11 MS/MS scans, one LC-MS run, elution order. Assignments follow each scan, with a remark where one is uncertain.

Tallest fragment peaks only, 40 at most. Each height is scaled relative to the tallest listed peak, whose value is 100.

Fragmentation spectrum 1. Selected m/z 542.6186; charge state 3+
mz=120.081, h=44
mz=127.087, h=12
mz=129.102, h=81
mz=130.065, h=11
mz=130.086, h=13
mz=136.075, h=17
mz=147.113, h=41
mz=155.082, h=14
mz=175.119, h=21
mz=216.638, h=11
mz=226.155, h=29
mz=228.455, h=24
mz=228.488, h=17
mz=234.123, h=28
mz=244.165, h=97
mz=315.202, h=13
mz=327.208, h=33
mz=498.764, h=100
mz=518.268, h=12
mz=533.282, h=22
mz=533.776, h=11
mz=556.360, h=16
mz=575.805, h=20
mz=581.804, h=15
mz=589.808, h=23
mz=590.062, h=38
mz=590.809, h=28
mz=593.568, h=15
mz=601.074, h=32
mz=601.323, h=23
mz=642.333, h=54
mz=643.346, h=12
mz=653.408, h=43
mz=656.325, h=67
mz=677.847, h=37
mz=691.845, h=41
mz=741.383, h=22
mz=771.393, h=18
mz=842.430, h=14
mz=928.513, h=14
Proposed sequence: RRPSALEADSPMAPK
Chance of being right: 0.90
Mods: none; Chemical formula: C68H116N22O22S; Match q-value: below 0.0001
Marked peaks: b9^2 at 498.76, y2 at 244.17, y1-H2O at 129.10, b12^2 at 656.33, b13^2 at 691.85, y1 at 147.11, y2-H2O at 226.16, b11^2 at 590.81, b11-H2O^2 at 581.80, y1-NH3 at 130.09, y3 at 315.20

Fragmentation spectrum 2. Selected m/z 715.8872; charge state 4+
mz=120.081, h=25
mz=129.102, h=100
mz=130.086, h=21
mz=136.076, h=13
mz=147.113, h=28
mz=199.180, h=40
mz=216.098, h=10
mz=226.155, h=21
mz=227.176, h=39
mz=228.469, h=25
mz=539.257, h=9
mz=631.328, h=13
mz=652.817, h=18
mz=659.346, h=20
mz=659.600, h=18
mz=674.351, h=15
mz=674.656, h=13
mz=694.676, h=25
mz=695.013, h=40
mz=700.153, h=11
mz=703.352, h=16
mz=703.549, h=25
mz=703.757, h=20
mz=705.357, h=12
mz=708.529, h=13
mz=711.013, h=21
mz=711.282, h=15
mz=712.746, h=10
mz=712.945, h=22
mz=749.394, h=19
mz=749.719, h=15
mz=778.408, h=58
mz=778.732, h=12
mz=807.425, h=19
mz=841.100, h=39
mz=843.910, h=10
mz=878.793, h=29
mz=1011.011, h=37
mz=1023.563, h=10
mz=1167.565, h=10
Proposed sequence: LLITSSPKPQTSDRPTDKPHASLSQR
Chance of being right: 0.90
Mods: none; Chemical formula: C122H206N38O41; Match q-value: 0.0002
Marked peaks: y21^3 at 778.41, a2 at 199.18, y23^3 at 841.10, b2 at 227.18, y18^2 at 1011.01, y24^3 at 878.79, y24^4 at 659.35, y20^3 at 749.39, y22^3 at 807.43, y24^4 M+1 at 659.60, y18^3 at 674.35, y9 at 1023.56

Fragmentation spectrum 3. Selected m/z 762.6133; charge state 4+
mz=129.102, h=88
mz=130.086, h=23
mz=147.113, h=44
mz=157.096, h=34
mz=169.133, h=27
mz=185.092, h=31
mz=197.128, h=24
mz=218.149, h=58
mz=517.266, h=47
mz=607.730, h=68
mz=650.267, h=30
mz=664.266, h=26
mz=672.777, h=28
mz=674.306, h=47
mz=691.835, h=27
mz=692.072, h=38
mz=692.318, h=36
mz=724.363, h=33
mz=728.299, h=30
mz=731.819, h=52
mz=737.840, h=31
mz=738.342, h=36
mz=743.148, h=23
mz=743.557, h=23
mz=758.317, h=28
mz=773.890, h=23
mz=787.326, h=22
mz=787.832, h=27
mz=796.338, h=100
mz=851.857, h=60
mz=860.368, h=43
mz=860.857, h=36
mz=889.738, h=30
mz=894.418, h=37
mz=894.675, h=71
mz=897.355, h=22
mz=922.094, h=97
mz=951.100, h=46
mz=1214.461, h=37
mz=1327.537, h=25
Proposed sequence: VPSPPDEHQEAENAVSSGNRDSKVPSEGK
Chance of being right: 0.90
Mods: none; Chemical formula: C125H199N39O50; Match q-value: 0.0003
Marked peaks: y26^3 at 922.09, y1-H2O at 129.10, y5 at 517.27, y27^3 at 951.10, y1 at 147.11, y14^2 at 724.36, y28^4 at 737.84, b12-NH3^2 at 650.27, y25^3 at 889.74, a2 at 169.13, b2 at 197.13, y1-NH3 at 130.09, y15^2 at 773.89

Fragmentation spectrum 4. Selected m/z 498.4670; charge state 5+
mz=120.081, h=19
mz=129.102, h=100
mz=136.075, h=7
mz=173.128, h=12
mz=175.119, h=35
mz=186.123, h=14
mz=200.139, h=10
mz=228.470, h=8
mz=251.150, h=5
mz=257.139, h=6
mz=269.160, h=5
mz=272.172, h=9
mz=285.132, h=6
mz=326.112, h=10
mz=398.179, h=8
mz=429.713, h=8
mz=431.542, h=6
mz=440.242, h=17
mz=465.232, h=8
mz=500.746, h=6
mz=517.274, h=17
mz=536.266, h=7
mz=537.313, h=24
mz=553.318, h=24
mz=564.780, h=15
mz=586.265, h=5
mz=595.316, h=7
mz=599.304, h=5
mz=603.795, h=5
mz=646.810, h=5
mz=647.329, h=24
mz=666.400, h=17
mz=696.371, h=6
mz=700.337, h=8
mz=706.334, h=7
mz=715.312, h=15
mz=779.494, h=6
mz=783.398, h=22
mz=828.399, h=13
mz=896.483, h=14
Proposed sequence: LQAHEAAHAAAGPGEVLAKEPPAPR
Chance of being right: 0.90
Mods: none; Chemical formula: C109H174N34O33; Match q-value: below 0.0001
Marked peaks: y1 at 175.12, y5 at 537.31, b12^2 at 564.78, y2 at 272.17, b9^2 at 465.23, b8^2 at 429.71, b11^2 at 536.27, b15^2 at 706.33, b10^2 at 500.75, y5^2 at 269.16
Another precursor seems to contribute: HFSQGSALILHQR, charge 3, m/z 498.60; its peaks: b2 at 285.13, y4 at 553.32, y5 at 666.40, b7 at 715.31, b8 at 828.40

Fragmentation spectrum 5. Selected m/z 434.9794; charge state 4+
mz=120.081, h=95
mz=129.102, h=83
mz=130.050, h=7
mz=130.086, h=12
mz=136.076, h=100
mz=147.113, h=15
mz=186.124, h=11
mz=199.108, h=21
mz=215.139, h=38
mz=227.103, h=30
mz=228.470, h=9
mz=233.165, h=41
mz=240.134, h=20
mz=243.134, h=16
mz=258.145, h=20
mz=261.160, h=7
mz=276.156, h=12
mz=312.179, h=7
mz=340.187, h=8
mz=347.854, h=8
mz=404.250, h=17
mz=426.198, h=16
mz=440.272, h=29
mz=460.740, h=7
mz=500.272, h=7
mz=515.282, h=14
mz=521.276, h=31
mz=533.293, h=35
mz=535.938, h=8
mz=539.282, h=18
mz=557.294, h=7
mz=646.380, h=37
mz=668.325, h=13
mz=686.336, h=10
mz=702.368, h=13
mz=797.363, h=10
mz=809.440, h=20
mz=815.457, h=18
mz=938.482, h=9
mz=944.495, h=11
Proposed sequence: LEGKELEEYLEKEK
Chance of being right: 0.99
Mods: none; Chemical formula: C77H125N17O28; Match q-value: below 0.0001
Marked peaks: Y immonium at 136.08, y1-H2O at 129.10, a2 at 215.14, y5 at 646.38, y4 at 533.29, y6 at 809.44, y2-H2O at 258.15, b5-H2O at 539.28, y3 at 404.25, b2 at 243.13, y1 at 147.11, y4-H2O at 515.28, y2 at 276.16, y1-NH3 at 130.09, int GK at 186.12, y7 at 938.48, y7-H2O^2 at 460.74, b5 at 557.29, int KELE at 500.27
Another precursor seems to contribute: LFPELFDHRK, charge 3, m/z 434.57; its peaks: b2 at 261.16, y3 at 440.27, y5 at 702.37, y6 at 815.46, y7 at 944.50

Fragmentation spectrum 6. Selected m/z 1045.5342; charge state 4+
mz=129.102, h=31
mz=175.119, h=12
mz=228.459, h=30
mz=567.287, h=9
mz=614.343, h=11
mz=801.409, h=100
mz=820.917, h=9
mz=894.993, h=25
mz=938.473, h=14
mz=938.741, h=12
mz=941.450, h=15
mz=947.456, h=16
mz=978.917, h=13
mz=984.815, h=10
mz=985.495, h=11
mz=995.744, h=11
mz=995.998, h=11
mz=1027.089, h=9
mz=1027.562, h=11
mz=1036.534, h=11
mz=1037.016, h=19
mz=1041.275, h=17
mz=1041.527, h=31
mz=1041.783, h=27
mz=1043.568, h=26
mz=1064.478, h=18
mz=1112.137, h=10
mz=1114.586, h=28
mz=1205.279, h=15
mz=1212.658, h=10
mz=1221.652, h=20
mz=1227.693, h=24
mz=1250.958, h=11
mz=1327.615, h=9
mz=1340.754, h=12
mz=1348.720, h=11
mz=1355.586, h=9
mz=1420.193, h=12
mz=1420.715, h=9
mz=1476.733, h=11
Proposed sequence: LSTQHEESADEQKGSEAEGLKGDIISVIIANKPEASLER
Chance of being right: 0.90
Mods: none; Chemical formula: C176H292N50O67; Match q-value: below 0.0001
Marked peaks: y7 at 801.41, precursor-NH3^4 M+1 at 1041.53, y10 at 1114.59, precursor-NH3^4 M+2 at 1041.78, y9 at 1043.57, y11 at 1227.69, precursor-NH3^4 at 1041.28, b18^2 at 978.92, y12 at 1340.75, b27^2 at 1420.19, y1 at 175.12, y26^2 at 1348.72, b28^2 at 1476.73, y11^2 at 614.34, y21^2 at 1112.14, b28^3 at 984.82, b5 at 567.29, b12 at 1355.59, y19^2 at 1027.09

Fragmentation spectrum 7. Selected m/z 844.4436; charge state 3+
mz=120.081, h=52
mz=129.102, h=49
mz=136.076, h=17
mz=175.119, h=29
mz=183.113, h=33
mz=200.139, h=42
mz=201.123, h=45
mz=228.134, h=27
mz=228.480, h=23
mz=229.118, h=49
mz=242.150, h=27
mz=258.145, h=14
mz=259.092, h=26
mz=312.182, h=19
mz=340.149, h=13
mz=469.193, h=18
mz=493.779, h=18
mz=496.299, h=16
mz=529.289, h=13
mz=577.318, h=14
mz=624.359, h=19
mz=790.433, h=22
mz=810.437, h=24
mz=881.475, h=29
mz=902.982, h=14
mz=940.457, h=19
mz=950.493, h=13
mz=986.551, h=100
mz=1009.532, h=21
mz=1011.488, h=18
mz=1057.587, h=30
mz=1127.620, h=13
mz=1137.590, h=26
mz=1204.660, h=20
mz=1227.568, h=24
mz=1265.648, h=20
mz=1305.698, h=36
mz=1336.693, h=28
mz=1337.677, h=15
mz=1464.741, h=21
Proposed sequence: QVEELQLQVQAQQQAWQALHR
Chance of being right: 0.99
Mods: none; Chemical formula: C110H175N35O34; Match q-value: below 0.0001
Marked peaks: a2 at 200.14, y1 at 175.12, y7 at 881.48, y11 at 1336.69, b2 at 228.13, y9 at 1137.59, y6 at 810.44, y8 at 1009.53, y12 at 1464.74, y10 at 1265.65, y2 at 312.18, y5 at 624.36, b4-NH3 at 469.19, y4 at 496.30, y15^2 at 902.98, b8-H2O at 950.49, b3-NH3 at 340.15

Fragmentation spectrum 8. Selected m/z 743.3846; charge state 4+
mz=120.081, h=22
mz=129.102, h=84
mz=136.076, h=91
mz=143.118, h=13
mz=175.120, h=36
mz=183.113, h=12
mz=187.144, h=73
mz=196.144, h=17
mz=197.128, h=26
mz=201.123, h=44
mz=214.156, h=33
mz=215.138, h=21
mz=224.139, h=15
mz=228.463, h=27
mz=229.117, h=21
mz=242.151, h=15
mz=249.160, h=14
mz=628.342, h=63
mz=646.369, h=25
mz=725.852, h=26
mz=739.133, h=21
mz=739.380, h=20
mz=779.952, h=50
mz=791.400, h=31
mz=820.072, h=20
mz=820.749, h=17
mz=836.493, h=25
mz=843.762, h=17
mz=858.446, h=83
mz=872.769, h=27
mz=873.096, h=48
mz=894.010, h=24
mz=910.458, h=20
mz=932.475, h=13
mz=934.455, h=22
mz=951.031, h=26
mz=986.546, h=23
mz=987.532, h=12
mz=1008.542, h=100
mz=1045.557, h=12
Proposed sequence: QLLSASYEFQREFTQGVKPDWTIAR
Chance of being right: 0.90
Mods: none; Chemical formula: C135H204N36O40; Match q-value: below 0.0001
Marked peaks: Y immonium at 136.08, y7 at 858.45, y22^3 M+1 at 873.10, y1 at 175.12, a2 at 214.16, b13-H2O^2 at 791.40, y22^3 at 872.77, y5 at 646.37, y8 at 986.55, F immonium at 120.08, b16-H2O^2 at 934.46, precursor-NH3^4 at 739.13, precursor-NH3^4 M+1 at 739.38, y23^3 at 910.46, y20^3 at 820.07, y21^3 at 843.76, b2 at 242.15, b2-H2O at 224.14

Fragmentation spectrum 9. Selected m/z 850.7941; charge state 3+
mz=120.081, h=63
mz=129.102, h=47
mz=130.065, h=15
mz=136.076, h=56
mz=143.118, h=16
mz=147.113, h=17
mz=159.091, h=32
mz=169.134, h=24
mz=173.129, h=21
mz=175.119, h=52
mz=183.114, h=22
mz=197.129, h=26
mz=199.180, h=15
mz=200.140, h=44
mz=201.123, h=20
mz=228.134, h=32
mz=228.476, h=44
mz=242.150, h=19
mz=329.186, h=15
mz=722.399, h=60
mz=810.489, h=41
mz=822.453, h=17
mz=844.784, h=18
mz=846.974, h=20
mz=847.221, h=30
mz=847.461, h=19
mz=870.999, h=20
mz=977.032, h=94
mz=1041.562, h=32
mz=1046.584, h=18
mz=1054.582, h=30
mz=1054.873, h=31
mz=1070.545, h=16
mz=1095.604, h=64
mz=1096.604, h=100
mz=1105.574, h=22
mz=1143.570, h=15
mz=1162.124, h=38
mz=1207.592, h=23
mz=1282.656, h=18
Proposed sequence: QVLQEPDFAQSLLRDPNTPIIR
Chance of being right: 0.90
Mods: none; Chemical formula: C113H184N32O35; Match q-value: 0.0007
Marked peaks: y17^2 at 977.03, F immonium at 120.08, y1 at 175.12, a2 at 200.14, y7 at 810.49, y20^2 at 1162.12, b2 at 228.13, y18^2 at 1041.56, y19^2 at 1105.57, y15^2 at 871.00, precursor-H2O^3 at 844.78

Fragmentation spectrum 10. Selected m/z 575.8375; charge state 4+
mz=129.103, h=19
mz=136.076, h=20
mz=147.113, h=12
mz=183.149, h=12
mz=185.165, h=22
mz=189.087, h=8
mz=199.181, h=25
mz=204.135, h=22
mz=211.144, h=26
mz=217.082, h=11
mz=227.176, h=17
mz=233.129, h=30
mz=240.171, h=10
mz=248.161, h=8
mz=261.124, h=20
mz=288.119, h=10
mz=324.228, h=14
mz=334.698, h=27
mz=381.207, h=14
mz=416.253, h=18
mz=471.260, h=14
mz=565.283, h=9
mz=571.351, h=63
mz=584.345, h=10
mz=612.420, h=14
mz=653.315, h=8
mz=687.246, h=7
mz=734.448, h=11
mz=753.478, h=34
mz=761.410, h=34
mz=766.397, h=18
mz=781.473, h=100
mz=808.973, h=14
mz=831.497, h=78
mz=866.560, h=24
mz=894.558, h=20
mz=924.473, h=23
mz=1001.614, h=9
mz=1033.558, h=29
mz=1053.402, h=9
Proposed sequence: VLSEAAISASLEKFEIPVKIR
Chance of being right: 0.60
Alternative assignments: another sequence or form (0.40)
Marked peaks: a2 at 185.17, y5 at 612.42, y14^2 at 808.97, y8 at 1001.61

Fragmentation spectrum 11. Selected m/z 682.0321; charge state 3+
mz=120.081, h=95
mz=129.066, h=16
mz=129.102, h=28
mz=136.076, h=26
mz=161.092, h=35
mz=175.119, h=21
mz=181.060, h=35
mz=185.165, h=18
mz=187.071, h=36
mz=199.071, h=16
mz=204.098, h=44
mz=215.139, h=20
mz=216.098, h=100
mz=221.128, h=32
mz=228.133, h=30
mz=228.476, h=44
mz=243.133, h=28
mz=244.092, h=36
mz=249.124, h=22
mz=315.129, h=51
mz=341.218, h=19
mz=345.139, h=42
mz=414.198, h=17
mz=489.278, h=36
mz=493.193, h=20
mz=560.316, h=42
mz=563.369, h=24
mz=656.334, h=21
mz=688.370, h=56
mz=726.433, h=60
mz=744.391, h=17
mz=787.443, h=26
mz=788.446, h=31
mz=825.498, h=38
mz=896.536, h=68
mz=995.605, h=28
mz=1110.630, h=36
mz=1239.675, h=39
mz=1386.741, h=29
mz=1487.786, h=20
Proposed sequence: SQELVTFEDVAVYFIRK
Chance of being right: 0.99
Mods: none; Chemical formula: C95H146N22O28; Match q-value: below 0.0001
Marked peaks: b2 at 216.10, F immonium at 120.08, y7 at 896.54, y5 at 726.43, b3 at 345.14, y10 at 1239.68, y6 at 825.50, y9 at 1110.63, int TF-CO at 221.13, y11 at 1386.74, y1-H2O at 129.10, int EL at 243.13, y8 at 995.61, Y immonium at 136.08, y4 at 563.37, int TF at 249.12, int TFED at 493.19, int EL-CO at 215.14, y12 at 1487.79, y12^2 at 744.39, b2-NH3 at 199.07

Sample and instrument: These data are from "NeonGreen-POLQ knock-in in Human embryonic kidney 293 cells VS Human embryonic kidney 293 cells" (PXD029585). Organism of origin: Homo sapiens. The sample: strain: HEK-293T; material: nuclear extract; extract: mNeonGreen-Trap immunoprecipitation. Enzyme used for proteolysis: trypsin. MS2 spectra: HCD, acquired on Orbitrap Exploris 480.